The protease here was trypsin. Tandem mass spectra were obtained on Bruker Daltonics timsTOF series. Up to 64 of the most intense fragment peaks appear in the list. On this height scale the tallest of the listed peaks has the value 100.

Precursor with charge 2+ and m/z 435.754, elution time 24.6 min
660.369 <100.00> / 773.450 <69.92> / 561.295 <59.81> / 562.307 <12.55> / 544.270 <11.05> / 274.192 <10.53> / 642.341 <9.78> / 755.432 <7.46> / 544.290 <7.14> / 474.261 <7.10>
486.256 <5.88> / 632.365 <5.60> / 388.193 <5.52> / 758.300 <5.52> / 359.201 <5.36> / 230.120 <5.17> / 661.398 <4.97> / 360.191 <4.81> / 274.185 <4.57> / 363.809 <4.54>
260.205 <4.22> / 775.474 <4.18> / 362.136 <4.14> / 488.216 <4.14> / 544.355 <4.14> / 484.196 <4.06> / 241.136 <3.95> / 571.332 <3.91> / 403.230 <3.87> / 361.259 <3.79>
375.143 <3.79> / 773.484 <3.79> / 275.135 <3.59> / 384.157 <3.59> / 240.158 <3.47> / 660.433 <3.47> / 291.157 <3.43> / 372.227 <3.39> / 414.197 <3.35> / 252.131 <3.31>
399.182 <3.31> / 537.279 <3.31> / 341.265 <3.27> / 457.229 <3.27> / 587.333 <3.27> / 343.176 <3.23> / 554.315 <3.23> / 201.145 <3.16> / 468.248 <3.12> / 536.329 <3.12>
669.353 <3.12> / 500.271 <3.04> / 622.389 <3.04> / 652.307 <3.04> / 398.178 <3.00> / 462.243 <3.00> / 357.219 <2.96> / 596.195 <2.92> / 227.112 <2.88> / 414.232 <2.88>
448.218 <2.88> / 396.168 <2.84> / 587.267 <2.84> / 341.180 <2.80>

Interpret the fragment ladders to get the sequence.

In neutral form, the 2+ precursor at m/z 435.754 has a mass of 869.493 Da.

The y ladder begins at 19.018 (water plus a proton) and is read from the C-terminus:
y2 274.185: +255.167 = a gap, perhaps R + V
y3 403.230: +129.045 = E
y4 474.261: +71.031 = A
y5 561.295: +87.034 = S
y6 660.369: +99.074 = V
y7 773.450: +113.081 = L/I
Going from the last y ion to the whole peptide (MH+): 97.05 = P

These singly charged ions give only part of the sequence: PLVSAE(255.167 Da). Each L may be isoleucine.

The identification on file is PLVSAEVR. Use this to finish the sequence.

VR accounts for the 255.167 gap (calc. 255.170).
The whole peptide comes to 869.497 Da, against 869.493 measured.

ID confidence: 0.99
Assigned peaks: y2 = 274.185; y3 = 403.230; y4 = 474.261; y5 = 561.295; y6 = 660.369; y7 = 773.450; y5-NH3 = 544.270; y7-H2O = 755.432